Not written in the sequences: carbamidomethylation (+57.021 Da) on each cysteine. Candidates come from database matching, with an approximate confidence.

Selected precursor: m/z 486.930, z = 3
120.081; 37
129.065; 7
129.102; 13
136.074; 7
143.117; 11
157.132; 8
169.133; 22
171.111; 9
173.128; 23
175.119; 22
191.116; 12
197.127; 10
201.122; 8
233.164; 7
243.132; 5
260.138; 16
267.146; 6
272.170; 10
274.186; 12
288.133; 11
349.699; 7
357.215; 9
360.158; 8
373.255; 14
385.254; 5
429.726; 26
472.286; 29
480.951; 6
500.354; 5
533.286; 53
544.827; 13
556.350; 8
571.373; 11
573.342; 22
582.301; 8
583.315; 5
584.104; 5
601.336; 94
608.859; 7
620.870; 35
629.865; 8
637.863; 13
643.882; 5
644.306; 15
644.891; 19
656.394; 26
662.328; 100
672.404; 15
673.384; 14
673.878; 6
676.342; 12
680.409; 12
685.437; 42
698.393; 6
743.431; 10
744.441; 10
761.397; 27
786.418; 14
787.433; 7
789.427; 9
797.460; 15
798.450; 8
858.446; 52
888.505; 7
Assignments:
- 169.133: int(PV-CO)
- 175.119: y1+
- 197.127: int(PV)
- 267.146: y4++
- 274.186: y2+
- 349.699: b6++
- 357.215: b3+
- 360.158: int(LDM)
- 373.255: y3+
- 429.726: y7++
- 533.286: y4+
- 573.342: a5+
- 601.336: b5+
- 662.328: y5+
- 698.393: b6+
- 761.397: y6+
- 797.460: b7+
- 858.446: y7+
Possible peptides:
1. KLDMIPVECVVR (prob. 0.99)
Matched intensity: 47% | Backbone bonds with an ion: 8 of 11 | Residues whose order the peaks leave open: K1-D3, M4-I5

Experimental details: The protein sample was treated with trypsin for digestion. Fragmentation: HCD; instrument: LTQ Orbitrap Elite.